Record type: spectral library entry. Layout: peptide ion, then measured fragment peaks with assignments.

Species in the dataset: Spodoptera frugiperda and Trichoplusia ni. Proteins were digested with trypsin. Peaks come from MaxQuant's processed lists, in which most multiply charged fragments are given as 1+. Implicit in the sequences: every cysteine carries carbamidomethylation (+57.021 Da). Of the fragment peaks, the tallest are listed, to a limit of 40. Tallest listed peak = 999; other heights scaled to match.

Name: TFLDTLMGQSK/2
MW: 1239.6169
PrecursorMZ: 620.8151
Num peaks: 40
120.081 119 imm. F
147.112 21 y1
163.087 79
177.103 20
178.238 25
191.082 101
215.140 25 int. TL
221.129 999 a2
233.165 26 int. FL-CO
234.146 71 y2
249.123 438 b2
261.160 19 int. FL
266.151 20
312.155 44 int. LDT-H2O
320.124 215
330.167 86 int. LDT
362.206 48 b3
419.224 220 y4
433.209 69
471.265 18
477.233 18 b4
478.272 22
516.246 62
520.289 22
537.315 607
550.267 244 y5
573.269 94
650.403 51
663.350 126 y6
707.421 227
764.398 214 y7
808.470 231
861.410 50 b8-H2O
862.431 23
879.423 523 b8
921.561 74
974.507 72 y9-H2O
975.492 25 y9-NH3
992.510 719 y9
1139.562 25 y10
Match confidence: confident, 99%

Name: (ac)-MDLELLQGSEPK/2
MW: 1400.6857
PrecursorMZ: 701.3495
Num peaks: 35
120.081 69
129.102 76 y1-H2O
136.075 147
146.064 151 a1
147.113 76 y1
155.989 69
174.059 136 b1
178.208 291
183.056 133
197.126 71
210.519 85
226.156 107 y2-H2O
228.137 102
229.119 128 int. DL
243.135 110 int. LE
244.166 992 y2
249.158 106
256.059 81
289.085 499 b2
299.174 81 int. LQG
358.164 179 int. DLE
374.173 315 a3
402.170 872 b3
517.266 344 y5
531.213 898 b4
539.325 125
628.299 173 y6-NH3
644.297 144 b5
645.319 592 y6
670.780 103
758.408 963 y7
794.834 87
800.422 88
871.494 999 y8
1000.528 744 y9
Match confidence: confident, 99%

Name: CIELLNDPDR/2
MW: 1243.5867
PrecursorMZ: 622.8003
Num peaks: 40
128.379 48
135.899 44
144.039 40
150.350 46
155.082 63
155.119 74
161.941 57
175.118 218 y1
197.130 63
198.828 64
212.103 287
228.098 69
246.130 563 a2
247.111 70
267.144 481
274.121 125 b2
301.187 118
331.200 446
341.184 64
343.144 109
359.193 549
366.763 62
387.201 521 y3
395.815 62
403.163 224 b3
421.417 74
451.282 83
451.776 67
455.270 88
473.279 87
577.257 68
601.370 234
707.442 229
729.352 123 y6
804.501 93
842.430 136 y7
901.554 999
953.466 72 y8-H2O
971.483 601 y8
1140.176 70
Match confidence: confident, 99%